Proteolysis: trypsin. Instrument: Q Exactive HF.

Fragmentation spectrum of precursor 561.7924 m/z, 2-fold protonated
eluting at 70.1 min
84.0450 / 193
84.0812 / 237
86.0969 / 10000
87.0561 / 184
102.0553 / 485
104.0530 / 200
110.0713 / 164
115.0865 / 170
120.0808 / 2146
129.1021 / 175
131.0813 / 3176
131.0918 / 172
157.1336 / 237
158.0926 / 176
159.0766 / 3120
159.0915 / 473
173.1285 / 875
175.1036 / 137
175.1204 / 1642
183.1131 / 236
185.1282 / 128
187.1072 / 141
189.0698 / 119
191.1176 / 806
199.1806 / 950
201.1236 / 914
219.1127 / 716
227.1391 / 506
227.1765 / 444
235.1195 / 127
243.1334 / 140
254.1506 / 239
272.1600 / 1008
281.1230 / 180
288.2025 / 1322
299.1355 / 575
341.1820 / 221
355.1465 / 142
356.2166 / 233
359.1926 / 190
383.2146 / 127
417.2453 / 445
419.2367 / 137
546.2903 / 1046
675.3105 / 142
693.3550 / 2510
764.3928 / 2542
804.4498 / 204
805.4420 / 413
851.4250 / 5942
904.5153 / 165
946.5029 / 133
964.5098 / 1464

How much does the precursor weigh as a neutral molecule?
The neutral mass is 1121.570 Da, from (m/z − 1.00728) × 2.

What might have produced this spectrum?
SALSAFEELR 0.99

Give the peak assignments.
86.0969	Imm-L/I
851.4250	y7
131.0813	a2
159.0766	b2
764.3928	y6
693.3550	y5
120.0808	Imm-F
175.1204	y1
964.5098	y8
288.2025	y2
546.2903	y4
272.1600	b3
201.1236	int(LS)
173.1285	int(LS-28)
191.1176	int(AF-28)
219.1127	int(AF)
102.0553	Imm-E
417.2453	y3
254.1506	b3-18
157.1336	int(AL-28)
183.1131	int(LS-18)
341.1820	b4-18
84.0450	Imm-E-18
359.1926	b4
158.0926	y1-17
243.1334	int(EL)
946.5029	y8-18
185.1282	int(AL)

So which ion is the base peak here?
m/z 86.0969 is due to Imm-L/I, that is, the immonium ion of leucine or isoleucine.

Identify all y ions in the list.
y1, y2, y3, y4, y5, y6, y7 and y8.